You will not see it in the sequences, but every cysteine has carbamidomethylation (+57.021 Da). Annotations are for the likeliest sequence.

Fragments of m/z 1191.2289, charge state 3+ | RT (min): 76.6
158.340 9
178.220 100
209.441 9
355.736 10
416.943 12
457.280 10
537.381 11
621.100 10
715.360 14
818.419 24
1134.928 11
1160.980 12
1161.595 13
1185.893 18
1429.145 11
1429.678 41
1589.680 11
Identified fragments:
* 818.419 = y8
* 1161.595 = y10 +TK[+114.0429]
* 1429.145 = y24^2+
* 457.280 = b3 +LTK[+114.0429]
* 715.360 = b5 +EE
Call: LTK[+114.0429]EEPLSQITAYCNSCWDTK[+114.0429]GLEDSVAK [35%]
Observed mass: 3570.665 Da

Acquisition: Species of origin: Homo sapiens. Peptides were produced with trypsin as the protease. Tandem mass spectra were obtained on Orbitrap Fusion Lumos by means of HCD fragmentation.